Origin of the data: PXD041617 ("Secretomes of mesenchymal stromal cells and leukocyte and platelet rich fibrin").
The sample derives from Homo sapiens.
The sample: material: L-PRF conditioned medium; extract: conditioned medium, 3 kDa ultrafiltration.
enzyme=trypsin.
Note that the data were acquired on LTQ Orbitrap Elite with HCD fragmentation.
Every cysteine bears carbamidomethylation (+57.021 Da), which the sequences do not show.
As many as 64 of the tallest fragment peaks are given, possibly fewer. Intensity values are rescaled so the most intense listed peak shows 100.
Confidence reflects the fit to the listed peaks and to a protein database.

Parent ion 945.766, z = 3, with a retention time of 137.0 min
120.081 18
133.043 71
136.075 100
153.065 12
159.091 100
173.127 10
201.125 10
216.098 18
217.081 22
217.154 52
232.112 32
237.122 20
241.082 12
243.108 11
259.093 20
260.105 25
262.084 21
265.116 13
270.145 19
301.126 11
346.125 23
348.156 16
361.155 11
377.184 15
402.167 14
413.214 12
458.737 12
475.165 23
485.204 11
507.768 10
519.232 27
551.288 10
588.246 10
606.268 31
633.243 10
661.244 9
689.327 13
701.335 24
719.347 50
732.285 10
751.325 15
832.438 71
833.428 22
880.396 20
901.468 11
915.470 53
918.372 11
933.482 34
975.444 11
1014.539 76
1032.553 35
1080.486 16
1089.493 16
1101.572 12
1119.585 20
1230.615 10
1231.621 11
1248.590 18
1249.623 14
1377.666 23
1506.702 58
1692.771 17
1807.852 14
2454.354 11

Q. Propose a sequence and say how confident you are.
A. YFAHSILTVSEEEWNTGETYTCVV, 99%

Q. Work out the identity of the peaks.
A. y_2 (217.154); y_3 (377.184); b_4 (519.232); b_5 (606.268); b_6 (719.347); b_7 (832.438); b_8 (933.482); b_9 (1032.553); b_10 (1119.585); b_12 (1377.666); b_12++ (689.327); b_13 (1506.702); b_14 (1692.771); b_5-H2O (588.246); b_6-H2O (701.335); b_8-H2O (915.470); b_9-H2O (1014.539); b_9-H2O++ (507.768); b_10-H2O (1101.572); b_10-H2O++ (551.288); b_11-H2O (1230.615); b_19-NH3++ (1089.493); internal SI-CO (173.127); internal SI (201.125); internal NT (216.098); internal SE (217.081); internal CV-CO (232.112); internal TY-CO (237.122); internal EE-H2O (241.082); internal EE (259.093); internal CV (260.105); internal TC (262.084); internal TY (265.116); internal WN (301.126); internal SEE (346.125); internal TCV (361.155); internal SEEE (475.165); immonium F (120.081); immonium C(cam) (133.043); immonium Y (136.075); immonium W (159.091); b_11-H2O isotope (1231.621)